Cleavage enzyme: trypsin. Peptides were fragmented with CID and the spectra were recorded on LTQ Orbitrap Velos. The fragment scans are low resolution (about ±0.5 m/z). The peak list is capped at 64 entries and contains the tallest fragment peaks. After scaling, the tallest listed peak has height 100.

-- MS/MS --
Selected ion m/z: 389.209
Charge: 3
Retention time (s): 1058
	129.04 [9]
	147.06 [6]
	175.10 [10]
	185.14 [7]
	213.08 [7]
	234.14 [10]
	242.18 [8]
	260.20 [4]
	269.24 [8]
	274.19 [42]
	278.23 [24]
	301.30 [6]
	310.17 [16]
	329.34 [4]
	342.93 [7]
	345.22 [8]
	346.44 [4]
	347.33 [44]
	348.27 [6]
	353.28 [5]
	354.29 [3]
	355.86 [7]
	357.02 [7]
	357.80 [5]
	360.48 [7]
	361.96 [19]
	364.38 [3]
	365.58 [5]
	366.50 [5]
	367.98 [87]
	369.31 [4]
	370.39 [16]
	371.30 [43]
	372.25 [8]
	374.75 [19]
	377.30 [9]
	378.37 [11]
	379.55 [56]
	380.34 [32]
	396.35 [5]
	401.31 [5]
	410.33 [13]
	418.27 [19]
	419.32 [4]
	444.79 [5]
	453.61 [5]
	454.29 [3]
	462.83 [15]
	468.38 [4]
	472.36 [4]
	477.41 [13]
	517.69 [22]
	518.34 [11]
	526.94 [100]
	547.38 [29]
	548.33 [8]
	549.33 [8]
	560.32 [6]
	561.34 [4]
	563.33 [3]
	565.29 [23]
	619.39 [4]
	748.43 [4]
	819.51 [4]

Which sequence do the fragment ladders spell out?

Precursor record: m/z 389.209 | charge 3+ | neutral mass 1164.605 Da.

y ions in order from the C-terminus, measured from water plus a proton (19.018):
y2 234.14: +215.12 = a gap consistent with K/Q + S, or N + T
y3 347.33: +113.19 = L/I
y4 418.27: +70.94 = A
y5 547.38: +129.11 = E
Delta (MH+ - last y): 618.23 = a gap (residues unknown)

Reading from the N-terminal end, the b series starts at a proton (1.007):
b2 242.18: +241.17 = a gap consistent with K/Q + L/I
b3 371.30: +129.12 = E
b4 472.36: +101.06 = T
b5 619.39: +147.03 = perhaps F, or M(+15.99)
b6 748.43: +129.04 = E
b7 819.51: +71.08 = A
End of the b ladder to MH+ - H2O: 328.09 = a gap (residues unknown)

These steps get as far as [241.17]ET[147.03]EAL[215.12], leaving the gaps open. L stands for leucine or isoleucine, which have the same mass.

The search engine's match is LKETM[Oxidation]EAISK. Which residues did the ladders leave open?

- LK: calculated 241.179, observed 241.17
- M[Oxidation]: calculated 147.035, observed 147.03
- SK: calculated 215.127, observed 215.12
The whole peptide comes to 1164.606 Da, against 1164.605 measured.

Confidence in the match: 0.99
Marked peaks:
m/z 234.14: y2
m/z 347.33: y3
m/z 418.27: y4
m/z 547.38: y5
m/z 274.19: y5^2+
m/z 462.83: y8^2+
m/z 526.94: y9^2+
m/z 242.18: b2
m/z 371.30: b3
m/z 472.36: b4
m/z 619.39: b5
m/z 310.17: b5^2+
m/z 748.43: b6
m/z 374.75: b6^2+
m/z 819.51: b7
m/z 410.33: b7^2+
m/z 329.34: y3-H2O
m/z 353.28: b3-H2O
m/z 372.25: b3 13C
m/z 419.32: y4 13C
m/z 548.33: y5 13C